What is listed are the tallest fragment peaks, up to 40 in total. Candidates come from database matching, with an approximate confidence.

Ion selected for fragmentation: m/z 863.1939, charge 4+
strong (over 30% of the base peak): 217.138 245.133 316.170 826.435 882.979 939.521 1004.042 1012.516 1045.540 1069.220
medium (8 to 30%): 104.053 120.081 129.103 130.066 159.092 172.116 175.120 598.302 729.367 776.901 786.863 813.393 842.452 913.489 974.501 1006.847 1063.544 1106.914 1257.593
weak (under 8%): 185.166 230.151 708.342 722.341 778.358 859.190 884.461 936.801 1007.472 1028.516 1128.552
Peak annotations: 104.05 immonium M; 120.08 immonium F; 159.09 immonium W; 175.12 y(1); 217.14 a(2); 245.13 b(2); 316.17 b(3); 598.30 y(4); 722.34 b(12)++; 776.90 y(13)++; 786.86 b(13)++; 813.39 y(6); 826.44 y(14)++; 882.98 y(15)++; 913.49 b(8); 936.80 y(23)+++; 939.52 y(16)++; 974.50 y(24)+++; 1004.04 y(17)++; 1012.52 y(25)+++; 1028.52 b(9); 1045.54 y(26)+++; 1069.22 y(27)+++; 1106.91 y(28)+++; 1257.59 b(11)
Best match: MLAVNLDRDDNWELLVNRPISTASQFFER
Chance of being right: 0.99
PTMs: none | Molecular formula: C152H237N43O47S | Precursor mass error: +7.7 ppm | Cleavages seen: 17 of 28 | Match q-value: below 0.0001 | Protein: FG-GAP repeat protein (DVU_3190, Q725K4) | Organism: Nitratidesulfovibrio vulgaris | Neutral mass: 3448.746 Da | Order taken from the database: D7-R8, D10-N11, N17-A23, S24-Q25, F26-E28

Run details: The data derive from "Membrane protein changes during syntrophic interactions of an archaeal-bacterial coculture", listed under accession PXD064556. Species listed for the study: Nitratidesulfovibrio vulgaris str. Hildenborough and Methanococcus maripaludis S2. Experimental condition: material: whole cells; medium: CCMA medium, anaerobic, 37 °C; time: stationary phase. Digestion protease: trypsin. The peptide ions were fragmented by HCD; the mass spectrometer was Orbitrap Exploris 480.